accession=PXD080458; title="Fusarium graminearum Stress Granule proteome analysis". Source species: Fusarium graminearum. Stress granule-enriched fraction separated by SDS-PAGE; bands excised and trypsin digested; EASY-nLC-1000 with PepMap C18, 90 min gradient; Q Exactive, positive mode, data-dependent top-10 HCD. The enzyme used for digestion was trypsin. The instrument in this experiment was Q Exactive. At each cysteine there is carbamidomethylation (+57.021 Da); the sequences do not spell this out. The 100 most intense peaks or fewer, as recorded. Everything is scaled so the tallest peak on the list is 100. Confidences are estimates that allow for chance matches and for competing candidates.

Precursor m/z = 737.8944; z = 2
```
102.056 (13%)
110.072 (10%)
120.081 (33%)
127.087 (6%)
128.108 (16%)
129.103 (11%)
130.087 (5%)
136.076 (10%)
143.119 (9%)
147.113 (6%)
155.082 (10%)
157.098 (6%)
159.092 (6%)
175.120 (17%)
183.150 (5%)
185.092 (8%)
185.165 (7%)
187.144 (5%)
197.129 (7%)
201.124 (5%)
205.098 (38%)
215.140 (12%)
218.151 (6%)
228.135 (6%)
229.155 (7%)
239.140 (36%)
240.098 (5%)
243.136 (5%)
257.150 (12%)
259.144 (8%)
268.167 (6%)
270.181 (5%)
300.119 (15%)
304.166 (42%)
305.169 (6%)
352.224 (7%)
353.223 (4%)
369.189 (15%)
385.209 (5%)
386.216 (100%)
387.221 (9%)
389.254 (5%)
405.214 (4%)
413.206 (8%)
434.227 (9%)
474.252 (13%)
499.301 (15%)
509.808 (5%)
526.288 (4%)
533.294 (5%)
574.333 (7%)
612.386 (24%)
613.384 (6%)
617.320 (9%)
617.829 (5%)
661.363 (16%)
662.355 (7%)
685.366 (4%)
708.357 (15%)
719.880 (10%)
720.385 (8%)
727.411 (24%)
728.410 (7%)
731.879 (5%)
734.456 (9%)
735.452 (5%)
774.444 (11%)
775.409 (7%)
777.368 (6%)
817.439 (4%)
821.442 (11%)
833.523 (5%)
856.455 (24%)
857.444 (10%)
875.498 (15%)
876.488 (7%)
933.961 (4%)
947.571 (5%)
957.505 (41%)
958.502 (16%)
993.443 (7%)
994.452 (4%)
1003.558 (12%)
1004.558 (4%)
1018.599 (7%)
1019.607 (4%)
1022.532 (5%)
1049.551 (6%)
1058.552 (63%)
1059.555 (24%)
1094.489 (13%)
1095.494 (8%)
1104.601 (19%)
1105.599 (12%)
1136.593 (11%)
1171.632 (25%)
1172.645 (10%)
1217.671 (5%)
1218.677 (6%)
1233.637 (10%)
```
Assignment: FGVLTTEDLIPGGR
Confidence: high
Precursor mass error: -5.8 ppm | Matched intensity: 52% | From protein: E3 ubiquitin-protein ligase (FUG_LOCUS35017, A0A2H3G0P2) | Protein positions: 619-632 | Species: Gibberella zeae | Measured neutral mass: 1473.774 Da | Order not shown by the fragments: F1-G2, P11-G13
Fragment matches: 386.216 y4 | 1058.552 y10 | 304.166 b3 | 957.505 y9 | 205.098 b2 | 120.081 F immonium | 1171.632 y11 | 727.411 y7 | 1059.555 y10 iso1 | 612.386 y6 | 856.455 y8 | 175.120 y1 | 958.502 y9 iso1 | 499.301 y5 | 369.189 y4-NH3 | 102.056 E immonium | 215.140 int(LT) | 129.103 int(GV-CO) | 155.082 int(PG) | 1172.645 y11 iso1 | 387.221 y4 iso1 | 728.410 y7 iso1 | 197.129 int(LT-H2O) | 305.169 b3 iso1 | 268.167 int(IPG) | 127.087 int(PG-CO) | 157.098 int(GV) | 613.384 y6 iso1 | 187.144 int(LT-CO) | 270.181 int(GVL)
Likely interfering peptide: GILHSILVNAVTSEDEVSEAK [z=3] - 147.113 y1 | 218.151 y2 | 434.227 y4 | 533.294 y5 | 734.456 b7 | 777.368 y7 | 833.523 b8 | 947.571 b9 | 993.443 y9 | 1094.489 y10